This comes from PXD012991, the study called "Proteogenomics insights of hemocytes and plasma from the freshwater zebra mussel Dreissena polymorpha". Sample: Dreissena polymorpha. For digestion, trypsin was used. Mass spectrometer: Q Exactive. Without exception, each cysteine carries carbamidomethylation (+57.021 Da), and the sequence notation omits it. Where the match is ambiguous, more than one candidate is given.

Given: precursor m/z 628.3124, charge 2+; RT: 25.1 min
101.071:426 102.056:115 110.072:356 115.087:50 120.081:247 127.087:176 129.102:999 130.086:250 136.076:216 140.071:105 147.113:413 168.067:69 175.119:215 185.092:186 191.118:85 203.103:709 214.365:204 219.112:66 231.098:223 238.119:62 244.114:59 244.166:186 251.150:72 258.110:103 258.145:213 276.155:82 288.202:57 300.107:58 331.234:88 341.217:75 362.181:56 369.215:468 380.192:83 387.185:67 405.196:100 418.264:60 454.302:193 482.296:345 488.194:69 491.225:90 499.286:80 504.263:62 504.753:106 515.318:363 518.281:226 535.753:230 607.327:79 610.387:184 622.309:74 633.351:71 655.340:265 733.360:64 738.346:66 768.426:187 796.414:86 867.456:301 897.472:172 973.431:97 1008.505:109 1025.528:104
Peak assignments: [(147.113, "y_1"), (276.155, "y_2"), (405.196, "y_3"), (518.281, "y_4"), (655.340, "y_5"), (768.426, "y_6"), (897.472, "y_7"), (1025.528, "y_8"), (231.098, "b_2"), (488.194, "b_4"), (738.346, "b_6"), (129.102, "y_1-18"), (130.086, "y_1-17"), (258.145, "y_2-18"), (387.185, "y_3-18"), (1008.505, "y_8-17"), (504.263, "y_8-18^2"), (504.753, "y_8-17^2"), (203.103, "a_2"), (362.181, "internal EIH-18"), (380.192, "internal EIH"), (101.071, "immonium Q"), (102.056, "immonium E"), (110.072, "immonium H")]
First choice: TEQEIHIEEK
Est. probability: 99%
Modifications: none
Formula: C53H86N14O21
Theoretical neutral mass: 1254.6092 Da
Intensity explained: 51%
Backbone bonds with an ion: 8 of 9
Protein's organism: Dreissena polymorpha
Measured neutral mass: 1254.610 Da
Stretches of unproven order: T1-E2